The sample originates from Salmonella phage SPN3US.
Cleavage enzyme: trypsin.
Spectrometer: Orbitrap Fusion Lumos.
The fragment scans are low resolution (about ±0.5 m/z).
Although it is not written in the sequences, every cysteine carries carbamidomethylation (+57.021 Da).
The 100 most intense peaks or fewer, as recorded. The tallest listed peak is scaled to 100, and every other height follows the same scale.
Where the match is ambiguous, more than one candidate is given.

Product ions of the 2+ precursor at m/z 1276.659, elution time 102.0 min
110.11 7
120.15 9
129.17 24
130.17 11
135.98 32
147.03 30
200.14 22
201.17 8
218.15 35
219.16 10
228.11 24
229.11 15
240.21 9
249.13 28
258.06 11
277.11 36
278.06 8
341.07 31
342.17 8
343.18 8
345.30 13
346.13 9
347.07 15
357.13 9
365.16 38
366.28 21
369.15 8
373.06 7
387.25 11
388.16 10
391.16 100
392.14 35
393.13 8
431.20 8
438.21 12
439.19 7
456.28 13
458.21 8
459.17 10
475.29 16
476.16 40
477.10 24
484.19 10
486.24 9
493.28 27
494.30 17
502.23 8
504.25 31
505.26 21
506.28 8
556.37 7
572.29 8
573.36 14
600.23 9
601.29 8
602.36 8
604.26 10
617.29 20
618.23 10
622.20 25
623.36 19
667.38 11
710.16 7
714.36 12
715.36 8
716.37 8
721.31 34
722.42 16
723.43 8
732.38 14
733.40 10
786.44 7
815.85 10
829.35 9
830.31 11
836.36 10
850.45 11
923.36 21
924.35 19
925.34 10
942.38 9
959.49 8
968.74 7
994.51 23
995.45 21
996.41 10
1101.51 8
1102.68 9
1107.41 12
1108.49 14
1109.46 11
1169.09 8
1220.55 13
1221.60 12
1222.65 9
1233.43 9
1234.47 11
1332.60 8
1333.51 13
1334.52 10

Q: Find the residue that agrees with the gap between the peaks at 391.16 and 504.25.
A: The difference is 113.09, which corresponds to leucine or isoleucine (L/I), residue mass 113.08.

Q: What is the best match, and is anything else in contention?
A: YLNLLDYSHNVLLASDVEQFAK
ID confidence: confident

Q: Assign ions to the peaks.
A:
imm H: 110.11
imm F: 120.15
y1: 147.03
y2-H2O: 200.14
y2: 218.15
a2: 249.13
b2: 277.11
y3: 365.16
b3-H2O: 373.06
b3: 391.16
b3+i: 392.14
y4-H2O: 475.29
y4-NH3 or a4: 476.16
b4-H2O: 486.24
y4: 493.28
b4: 504.25
b5-NH3: 600.23
y5-H2O: 604.26
b5: 617.29
b5+i: 618.23
y5: 622.20
b6-H2O: 714.36
y6: 721.31
y6+i: 722.42
b6: 732.38
y15(2+): 829.35
y7: 836.36
y8: 923.36
y17(2+): 968.74
y9: 994.51
b9-H2O: 1101.51
y10: 1107.41
y11: 1220.55
b10: 1233.43
b11: 1332.60

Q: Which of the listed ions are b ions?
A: b2, b3, b4, b5, b6, b10 and b11.